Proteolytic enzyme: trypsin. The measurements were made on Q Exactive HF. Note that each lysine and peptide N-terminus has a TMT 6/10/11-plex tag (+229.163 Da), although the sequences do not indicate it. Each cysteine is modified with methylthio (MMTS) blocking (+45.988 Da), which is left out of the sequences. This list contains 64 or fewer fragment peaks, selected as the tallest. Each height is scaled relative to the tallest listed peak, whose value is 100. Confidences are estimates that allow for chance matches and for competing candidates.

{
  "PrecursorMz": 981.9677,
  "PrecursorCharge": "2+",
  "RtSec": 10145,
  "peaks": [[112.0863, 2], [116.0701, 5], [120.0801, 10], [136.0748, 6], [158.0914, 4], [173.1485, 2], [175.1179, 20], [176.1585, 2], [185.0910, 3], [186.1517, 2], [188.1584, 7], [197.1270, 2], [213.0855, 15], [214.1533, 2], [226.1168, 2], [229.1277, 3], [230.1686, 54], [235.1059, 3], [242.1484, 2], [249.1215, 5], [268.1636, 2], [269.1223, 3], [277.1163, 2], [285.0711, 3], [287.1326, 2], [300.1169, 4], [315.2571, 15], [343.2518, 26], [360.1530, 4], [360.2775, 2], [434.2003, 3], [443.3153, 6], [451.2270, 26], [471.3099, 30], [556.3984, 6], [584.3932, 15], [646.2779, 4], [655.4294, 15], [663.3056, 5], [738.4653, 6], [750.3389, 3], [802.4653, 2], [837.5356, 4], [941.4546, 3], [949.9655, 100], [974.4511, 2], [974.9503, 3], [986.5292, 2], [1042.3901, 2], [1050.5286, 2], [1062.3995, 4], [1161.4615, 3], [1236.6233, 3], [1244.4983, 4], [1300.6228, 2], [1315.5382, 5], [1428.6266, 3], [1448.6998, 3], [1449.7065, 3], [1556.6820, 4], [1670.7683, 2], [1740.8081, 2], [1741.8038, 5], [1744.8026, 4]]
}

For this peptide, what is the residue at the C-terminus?
Arginine, written R.

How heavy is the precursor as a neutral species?
In daltons, 1961.921, from (m/z − 1.00728) × 2.

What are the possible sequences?
LQLAM(ox)VCYSPDFER
Probability: 0.99
Other candidates: -

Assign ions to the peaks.
112.0863 [imm(R-NH3)], 120.0801 [imm(F)], 136.0748 [imm(Y)], 158.0914 [y1-NH3], 175.1179 [y1], 185.0910 [int. SP], 213.0855 [int. PD], 214.1533 [int. QL-CO], 230.1686 [whole tag], 242.1484 [int. QL], 249.1215 [int. FE-CO], 277.1163 [int. FE], 287.1326 [y2-NH3], 300.1169 [int. SPD], 315.2571 [a1], 343.2518 [b1], 360.1530 [int. PDF], 434.2003 [y3-NH3], 443.3153 [a2], 451.2270 [y3], 471.3099 [b2], 556.3984 [a3], 584.3932 [b3], 646.2779 [y5-NH3], 655.4294 [b4], 663.3056 [y5], 738.4653 [b5-CH4SO], 750.3389 [y6], 802.4653 [b5], 837.5356 [b6-CH4SO], 949.9655 [precursor-CH4SO++], 986.5292 [b7-CH4SO], 1050.5286 [b7], 1062.3995 [y8], 1161.4615 [y9], 1236.6233 [b9-CH4SO], 1244.4983 [y10-CH4SO], 1300.6228 [b9], 1315.5382 [y11-CH4SO], 1428.6266 [y12-CH4SO], 1448.6998 [b11-CH4SO], 1449.7065 [b11-CH4SO isotope], 1556.6820 [y13-CH4SO]

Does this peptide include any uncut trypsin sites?
Missed cleavages: none.

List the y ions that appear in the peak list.
y1, y3, y5, y6, y8 and y9.

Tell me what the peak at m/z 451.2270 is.
m/z 451.2270 is y3: the last 3 residues (FER), charge 1+.